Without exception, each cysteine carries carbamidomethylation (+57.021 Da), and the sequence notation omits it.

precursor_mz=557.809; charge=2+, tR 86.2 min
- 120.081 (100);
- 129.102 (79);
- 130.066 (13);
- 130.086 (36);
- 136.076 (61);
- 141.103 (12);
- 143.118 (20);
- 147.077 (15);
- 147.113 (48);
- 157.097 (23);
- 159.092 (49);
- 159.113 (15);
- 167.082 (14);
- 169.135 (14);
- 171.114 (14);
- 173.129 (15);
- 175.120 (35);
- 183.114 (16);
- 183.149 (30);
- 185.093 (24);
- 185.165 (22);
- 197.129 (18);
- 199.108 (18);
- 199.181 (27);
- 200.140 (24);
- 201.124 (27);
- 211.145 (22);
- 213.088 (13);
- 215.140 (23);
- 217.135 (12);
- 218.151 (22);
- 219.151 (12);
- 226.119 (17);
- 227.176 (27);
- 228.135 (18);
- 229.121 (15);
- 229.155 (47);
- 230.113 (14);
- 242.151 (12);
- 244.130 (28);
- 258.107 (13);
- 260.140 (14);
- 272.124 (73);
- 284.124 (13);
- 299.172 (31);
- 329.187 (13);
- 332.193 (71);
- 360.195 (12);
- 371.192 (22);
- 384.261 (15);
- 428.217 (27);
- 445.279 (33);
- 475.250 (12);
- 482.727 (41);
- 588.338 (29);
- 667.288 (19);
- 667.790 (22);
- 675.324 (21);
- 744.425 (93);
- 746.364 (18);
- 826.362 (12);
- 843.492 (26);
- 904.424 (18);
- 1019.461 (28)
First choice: [Carbamyl]-DLVGVLQEAK [highly likely]
Mods: carbamylation on the N-terminus
Explained intensity: 32%
Cleavages seen: 7 of 9
Neutral mass: 1113.603 Da
Stretches of unproven order: D1-L2, Q7-E8
Peak annotations: 744.425 y7, 129.102 y1-H2O, 272.124 b2, 147.113 y1, 130.086 y1-NH3, 588.338 y5, 244.130 a2, 201.124 y2-NH3, 428.217 b4, 843.492 y8, 200.140 y2-H2O, 371.192 b3, 218.151 y2, 475.250 y4

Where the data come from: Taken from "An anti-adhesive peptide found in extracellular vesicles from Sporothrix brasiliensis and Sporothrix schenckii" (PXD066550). Source species: Sporothrix sp. EVs lyophilized, bead-lysed in 8 M urea, reduced (DTT), alkylated (iodoacetamide), trypsin-digested, stage-tip desalted; nanoLC C18 90-min gradient on Orbitrap Exploris 480, DDA with HCD. The protease used was trypsin. The instrument was Orbitrap Exploris 480, and the fragmentation method was HCD.